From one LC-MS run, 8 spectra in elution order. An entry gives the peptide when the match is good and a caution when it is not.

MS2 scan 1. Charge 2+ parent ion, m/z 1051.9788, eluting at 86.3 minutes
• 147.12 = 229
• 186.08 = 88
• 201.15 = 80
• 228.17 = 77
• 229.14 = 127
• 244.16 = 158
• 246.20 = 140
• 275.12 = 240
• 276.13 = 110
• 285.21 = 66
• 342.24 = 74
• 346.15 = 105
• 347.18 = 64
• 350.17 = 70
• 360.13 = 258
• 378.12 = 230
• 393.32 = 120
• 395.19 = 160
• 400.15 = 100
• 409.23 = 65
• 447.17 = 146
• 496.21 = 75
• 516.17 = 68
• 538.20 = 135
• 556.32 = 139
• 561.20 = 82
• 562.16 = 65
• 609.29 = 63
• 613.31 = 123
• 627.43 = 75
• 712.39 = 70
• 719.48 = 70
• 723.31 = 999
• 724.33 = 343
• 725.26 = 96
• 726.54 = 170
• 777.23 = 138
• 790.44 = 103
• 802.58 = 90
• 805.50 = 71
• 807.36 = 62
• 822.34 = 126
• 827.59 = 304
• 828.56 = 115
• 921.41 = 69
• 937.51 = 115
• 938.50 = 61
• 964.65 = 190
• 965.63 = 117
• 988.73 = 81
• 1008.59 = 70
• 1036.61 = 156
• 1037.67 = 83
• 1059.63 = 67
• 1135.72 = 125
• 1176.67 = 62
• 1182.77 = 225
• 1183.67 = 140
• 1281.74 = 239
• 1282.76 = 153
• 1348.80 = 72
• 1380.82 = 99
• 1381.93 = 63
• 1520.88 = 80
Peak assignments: y1 = 147.12; y2 = 246.20; y3 = 393.32; y4 = 556.32; y7 = 827.59; y8 = 964.65; y10 = 1182.77; y11 = 1281.74; y12 = 1380.82; y13 2+ = 726.54; b3 = 378.12; b4 = 538.20; b6 = 723.31; b7 = 822.34; b8 = 921.41; y2-H2O = 228.17; y2-NH3 = 229.14; b3-H2O = 360.13; b7-NH3 = 805.50; a3 = 350.17; b6 isotope = 724.33; y7 isotope = 828.56; y8 isotope = 965.63; y10 isotope = 1183.67; y11 isotope = 1282.76; y12 isotope = 1381.93
Candidate peptides: {"C[Pyro-carbamidomethyl]SFC[Carbamidomethyl]NAVVMSHGTLYFVK": 0.70}

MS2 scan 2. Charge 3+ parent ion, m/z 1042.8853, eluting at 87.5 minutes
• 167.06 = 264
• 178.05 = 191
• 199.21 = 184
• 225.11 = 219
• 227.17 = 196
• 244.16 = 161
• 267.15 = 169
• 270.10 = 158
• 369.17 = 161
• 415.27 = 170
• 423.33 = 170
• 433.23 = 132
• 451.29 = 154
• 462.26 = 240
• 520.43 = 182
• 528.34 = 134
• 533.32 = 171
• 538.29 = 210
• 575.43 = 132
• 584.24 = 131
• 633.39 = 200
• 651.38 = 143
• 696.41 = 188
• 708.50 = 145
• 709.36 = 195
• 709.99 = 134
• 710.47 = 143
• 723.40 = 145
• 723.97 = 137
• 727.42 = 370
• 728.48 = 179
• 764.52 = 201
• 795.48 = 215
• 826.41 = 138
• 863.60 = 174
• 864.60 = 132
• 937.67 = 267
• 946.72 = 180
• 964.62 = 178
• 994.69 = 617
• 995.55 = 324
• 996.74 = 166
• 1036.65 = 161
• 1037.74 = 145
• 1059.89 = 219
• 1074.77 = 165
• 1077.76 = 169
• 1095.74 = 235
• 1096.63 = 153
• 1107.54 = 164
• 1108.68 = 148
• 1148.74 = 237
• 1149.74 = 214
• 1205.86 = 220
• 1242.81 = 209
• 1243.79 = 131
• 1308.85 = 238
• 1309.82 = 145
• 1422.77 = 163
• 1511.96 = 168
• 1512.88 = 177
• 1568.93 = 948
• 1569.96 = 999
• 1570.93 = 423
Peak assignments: y4 = 462.26; y5 = 533.32; y6 = 727.42; y7 = 826.41; y9 = 994.69; y10 = 1095.74; y11 = 1242.81; y14 = 1568.93; b2 = 227.17; b4 = 451.29; b5 = 538.29; b6 = 651.38; b7 = 764.52; b8 = 863.60; b9 = 964.62; b10 = 1077.76; b11 = 1148.74; b12 = 1308.85; b13 2+ = 723.40; y2-H2O = 244.16; y6-H2O = 709.36; b4-H2O = 433.23; b6-H2O = 633.39; b9-H2O = 946.72; a2 = 199.21; a4 or b8-H2O 2+ = 423.33; b5-H2O or b14 3+ = 520.43; y6 isotope = 728.48; y9 isotope = 995.55; y10 isotope = 1096.63; b11 isotope = 1149.74; y11 isotope = 1243.79; b12 isotope = 1309.82; y14 isotope = 1569.96
Candidate peptides: {"LLSHSLLVTLAC[Carbamidomethyl]HLPNDFTPAVH[Carbamidomethyl]ASLDK": 0.75}

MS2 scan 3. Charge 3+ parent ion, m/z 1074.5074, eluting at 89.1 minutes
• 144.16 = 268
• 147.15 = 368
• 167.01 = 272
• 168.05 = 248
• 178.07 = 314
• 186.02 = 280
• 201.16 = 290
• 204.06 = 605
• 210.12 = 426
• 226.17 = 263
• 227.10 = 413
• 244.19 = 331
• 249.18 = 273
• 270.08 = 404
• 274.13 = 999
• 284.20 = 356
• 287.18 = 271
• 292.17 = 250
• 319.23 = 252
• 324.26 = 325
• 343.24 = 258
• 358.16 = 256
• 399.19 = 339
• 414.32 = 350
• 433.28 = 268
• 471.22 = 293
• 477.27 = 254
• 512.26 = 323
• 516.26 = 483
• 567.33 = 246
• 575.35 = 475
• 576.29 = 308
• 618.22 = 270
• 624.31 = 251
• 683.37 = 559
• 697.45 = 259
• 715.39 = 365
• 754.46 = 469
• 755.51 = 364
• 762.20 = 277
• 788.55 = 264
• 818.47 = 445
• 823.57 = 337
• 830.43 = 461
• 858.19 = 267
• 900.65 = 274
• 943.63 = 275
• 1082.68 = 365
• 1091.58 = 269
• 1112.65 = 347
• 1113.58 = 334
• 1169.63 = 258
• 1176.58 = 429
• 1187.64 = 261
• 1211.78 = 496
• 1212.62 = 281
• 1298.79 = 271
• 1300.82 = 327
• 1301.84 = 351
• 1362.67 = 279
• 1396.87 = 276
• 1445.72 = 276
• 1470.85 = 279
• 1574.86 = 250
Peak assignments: no assignments
Candidate peptides: not identified

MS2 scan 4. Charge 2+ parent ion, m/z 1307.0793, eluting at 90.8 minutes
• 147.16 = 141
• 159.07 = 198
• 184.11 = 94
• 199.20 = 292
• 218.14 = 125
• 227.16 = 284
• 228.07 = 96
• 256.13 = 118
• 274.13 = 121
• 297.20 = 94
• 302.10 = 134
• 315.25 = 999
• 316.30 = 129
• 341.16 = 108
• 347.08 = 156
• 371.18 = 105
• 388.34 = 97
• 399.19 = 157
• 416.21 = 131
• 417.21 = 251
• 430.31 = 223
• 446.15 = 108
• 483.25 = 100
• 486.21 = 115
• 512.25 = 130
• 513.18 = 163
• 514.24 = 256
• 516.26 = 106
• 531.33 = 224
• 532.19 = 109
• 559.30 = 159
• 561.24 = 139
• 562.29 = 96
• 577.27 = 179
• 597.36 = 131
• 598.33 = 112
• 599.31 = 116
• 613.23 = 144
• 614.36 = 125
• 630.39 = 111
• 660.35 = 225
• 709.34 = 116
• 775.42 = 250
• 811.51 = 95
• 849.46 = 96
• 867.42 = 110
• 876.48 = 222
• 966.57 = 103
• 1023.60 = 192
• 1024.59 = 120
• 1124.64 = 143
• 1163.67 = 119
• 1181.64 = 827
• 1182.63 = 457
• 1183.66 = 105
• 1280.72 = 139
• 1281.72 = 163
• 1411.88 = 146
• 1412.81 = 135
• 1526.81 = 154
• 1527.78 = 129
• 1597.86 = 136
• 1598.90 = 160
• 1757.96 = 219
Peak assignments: y1 = 147.16; y2 = 218.14; y3 = 315.25; y4 = 430.31; y5 = 559.30; y6 = 660.35; y7 = 775.42; y8 = 876.48; y9 = 1023.60; y10 = 1124.64; y11 = 1181.64; y12 = 1280.72; y14 = 1526.81; y15 = 1597.86; b2 = 227.16; b3 = 341.16; y3-H2O = 297.20; a2 = 199.20; imm(W) = 159.07; y9 isotope = 1024.59; y11 isotope = 1182.63; y14 isotope = 1527.78; y15 isotope = 1598.90
Candidate peptides: {"LLNN[Deamidated]WDVC[Carbamidomethyl]ADMVGTFTDTEDPAK": 0.80, "LLN[Deamidated]NWDVC[Carbamidomethyl]ADMVGTFTDTEDPAK": 0.10, "LLNNWDVC[Carbamidomethyl]ADMVGTFTDTEDPAK via the M+1 peak": 0.05}

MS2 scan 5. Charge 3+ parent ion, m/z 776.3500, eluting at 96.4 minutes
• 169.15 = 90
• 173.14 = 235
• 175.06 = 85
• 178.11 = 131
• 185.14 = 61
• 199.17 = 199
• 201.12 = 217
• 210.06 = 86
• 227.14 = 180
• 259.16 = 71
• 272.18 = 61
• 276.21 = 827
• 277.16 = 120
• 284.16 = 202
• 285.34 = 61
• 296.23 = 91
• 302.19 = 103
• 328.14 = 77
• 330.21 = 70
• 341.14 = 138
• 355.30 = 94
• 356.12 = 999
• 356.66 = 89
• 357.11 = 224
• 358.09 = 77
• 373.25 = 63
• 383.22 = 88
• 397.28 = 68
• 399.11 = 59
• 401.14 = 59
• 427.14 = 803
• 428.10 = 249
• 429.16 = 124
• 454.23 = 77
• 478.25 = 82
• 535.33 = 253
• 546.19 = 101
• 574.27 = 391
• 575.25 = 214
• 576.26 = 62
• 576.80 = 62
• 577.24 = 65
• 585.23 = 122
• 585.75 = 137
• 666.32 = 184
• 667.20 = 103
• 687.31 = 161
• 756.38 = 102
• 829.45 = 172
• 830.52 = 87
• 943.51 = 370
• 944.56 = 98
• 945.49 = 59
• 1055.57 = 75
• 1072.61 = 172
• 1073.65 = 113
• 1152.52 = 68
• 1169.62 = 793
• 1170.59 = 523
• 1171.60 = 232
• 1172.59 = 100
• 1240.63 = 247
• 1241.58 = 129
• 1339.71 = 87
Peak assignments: y1 = 175.06; y2 = 276.21; y4 = 478.25; y5 = 535.33; y6 = 666.32; y7 = 829.45; y8 = 943.51; y9 = 1072.61; y10 = 1169.62; y10 2+ = 585.23; y11 = 1240.63; y12 = 1339.71; b3 = 356.12; b4 = 427.14; b5 = 574.27; b6 = 687.31; y3-H2O = 373.25; y9-NH3 = 1055.57; y10-NH3 = 1152.52; b7-H2O = 756.38; a3 = 328.14; a4 = 399.11; b4 isotope = 428.10; y6 isotope = 667.20; y7 isotope = 830.52; y8 isotope = 944.56; y9 isotope = 1073.65; y10 isotope = 1170.59; y11 isotope = 1241.58
Candidate peptides: {"C[Pyro-carbamidomethyl]DPAFLSITVAPENYMGSDTR": 0.70}

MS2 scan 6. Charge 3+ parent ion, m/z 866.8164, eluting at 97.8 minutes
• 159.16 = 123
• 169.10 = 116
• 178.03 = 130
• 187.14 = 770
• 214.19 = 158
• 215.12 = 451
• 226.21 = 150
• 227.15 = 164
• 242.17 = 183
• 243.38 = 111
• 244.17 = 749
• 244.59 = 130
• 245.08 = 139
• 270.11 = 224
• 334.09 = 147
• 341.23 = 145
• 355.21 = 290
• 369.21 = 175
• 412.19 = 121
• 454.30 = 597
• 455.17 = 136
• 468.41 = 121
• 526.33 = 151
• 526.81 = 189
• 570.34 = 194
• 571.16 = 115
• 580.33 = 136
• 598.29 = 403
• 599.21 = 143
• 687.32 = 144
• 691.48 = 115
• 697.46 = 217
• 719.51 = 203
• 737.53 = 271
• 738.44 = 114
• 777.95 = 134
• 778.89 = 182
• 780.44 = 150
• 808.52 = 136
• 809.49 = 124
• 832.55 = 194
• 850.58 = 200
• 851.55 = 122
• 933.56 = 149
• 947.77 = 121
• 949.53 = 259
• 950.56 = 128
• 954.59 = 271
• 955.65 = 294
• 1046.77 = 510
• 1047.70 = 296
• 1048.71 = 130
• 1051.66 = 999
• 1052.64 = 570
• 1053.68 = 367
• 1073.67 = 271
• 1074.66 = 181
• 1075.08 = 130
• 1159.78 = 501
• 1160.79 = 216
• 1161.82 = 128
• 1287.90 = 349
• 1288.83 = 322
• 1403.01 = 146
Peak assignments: y2 = 244.17; y4 = 454.30; y6 = 697.46; y9 = 954.59; y10 = 1051.66; y10 2+ = 526.33; b2 = 215.12; b7 = 737.53; b7 2+ = 369.21; b9 = 933.56; b10 = 1046.77; b11 = 1159.78; b12 = 1287.90; y2-H2O = 226.21; y2-NH3 = 227.15; y7-H2O = 808.52; b7-H2O = 719.51; a2 = 187.14; imm(W) = 159.16; y4 isotope = 455.17; b7 isotope = 738.44; b10 isotope = 1047.70; y10 isotope = 1052.64; b11 isotope = 1160.79; b12 isotope = 1288.83
Candidate peptides: {"TLAVNTHPVLLQIFPGAEGWPLPK": 0.99}
Error: -3.7 ppm; Share of listed intensity explained: 56%

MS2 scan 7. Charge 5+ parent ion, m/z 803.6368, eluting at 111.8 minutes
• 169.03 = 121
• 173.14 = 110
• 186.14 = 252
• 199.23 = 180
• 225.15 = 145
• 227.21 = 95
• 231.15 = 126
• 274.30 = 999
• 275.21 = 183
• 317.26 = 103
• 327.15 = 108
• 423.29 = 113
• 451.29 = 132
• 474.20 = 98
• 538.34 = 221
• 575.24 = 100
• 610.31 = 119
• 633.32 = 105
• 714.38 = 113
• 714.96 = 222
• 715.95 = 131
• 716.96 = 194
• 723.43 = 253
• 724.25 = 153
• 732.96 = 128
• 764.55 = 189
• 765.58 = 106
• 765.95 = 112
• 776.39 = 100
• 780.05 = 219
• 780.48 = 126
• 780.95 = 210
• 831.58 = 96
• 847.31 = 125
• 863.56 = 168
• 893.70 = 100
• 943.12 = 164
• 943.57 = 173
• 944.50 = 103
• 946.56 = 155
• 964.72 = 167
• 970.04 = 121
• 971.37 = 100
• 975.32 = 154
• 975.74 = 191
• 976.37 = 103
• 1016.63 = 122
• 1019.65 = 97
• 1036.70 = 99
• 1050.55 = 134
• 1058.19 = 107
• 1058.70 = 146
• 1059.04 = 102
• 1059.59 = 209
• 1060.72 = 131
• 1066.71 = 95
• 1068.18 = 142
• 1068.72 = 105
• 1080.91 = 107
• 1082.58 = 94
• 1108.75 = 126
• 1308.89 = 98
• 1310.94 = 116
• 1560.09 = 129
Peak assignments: y2 = 231.15; b2 = 227.21; b4 = 451.29; b5 = 538.34; b7 = 764.55; b8 = 863.56; b9 = 964.72; b12 = 1308.89; b13 2+ = 723.43; b14 2+ = 780.05; b17 2+ = 943.12; b18 2+ = 1016.63; b6-H2O = 633.32; b19-H2O 2+ = 1058.19; a2 = 199.23; a4 or b8-H2O 2+ = 423.29; b9-H2O or y9-NH3 = 946.56; b7 isotope = 765.58
Candidate peptides: {"LLSHSLLVTLAC[Carbamidomethyl]HLPNDFTPAVHASLDKFLANVSTVL": 0.90}
Error: +0.7 ppm; Share of listed intensity explained: 28%

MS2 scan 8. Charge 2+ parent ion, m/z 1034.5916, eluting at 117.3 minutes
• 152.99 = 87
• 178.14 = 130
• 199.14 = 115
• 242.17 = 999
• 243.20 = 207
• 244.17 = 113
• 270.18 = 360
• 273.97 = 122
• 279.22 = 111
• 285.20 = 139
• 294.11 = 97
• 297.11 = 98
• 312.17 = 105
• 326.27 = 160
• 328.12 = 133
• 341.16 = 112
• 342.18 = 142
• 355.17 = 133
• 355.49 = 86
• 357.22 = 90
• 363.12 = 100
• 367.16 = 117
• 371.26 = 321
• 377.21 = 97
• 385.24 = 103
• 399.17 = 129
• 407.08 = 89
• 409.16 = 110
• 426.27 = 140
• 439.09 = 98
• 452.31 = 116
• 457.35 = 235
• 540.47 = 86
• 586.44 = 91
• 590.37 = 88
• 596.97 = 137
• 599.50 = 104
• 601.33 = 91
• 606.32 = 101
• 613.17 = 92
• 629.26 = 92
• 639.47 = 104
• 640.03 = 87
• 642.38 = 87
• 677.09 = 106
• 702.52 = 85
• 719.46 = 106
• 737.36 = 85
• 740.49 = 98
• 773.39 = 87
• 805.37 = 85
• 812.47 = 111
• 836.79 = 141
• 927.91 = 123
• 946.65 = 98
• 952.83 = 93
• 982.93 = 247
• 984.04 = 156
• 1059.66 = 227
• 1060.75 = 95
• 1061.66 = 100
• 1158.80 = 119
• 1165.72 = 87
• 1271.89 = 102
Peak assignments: y2 = 294.11; y3 = 457.35; y7 = 946.65; y8 = 1059.66; y9 = 1158.80; y10 = 1271.89; b2 = 270.18; b3 = 371.26; a2 = 242.17; y8 isotope = 1060.75
Candidate peptides: {"[Carbamidomethyl]-VLTPETVLVLVNYIYFK": 0.75}

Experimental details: Proteins were cut into peptides with trypsin. Dissociation method: HCD. Fragments were measured at unit resolution, so match them within 0.5 m/z.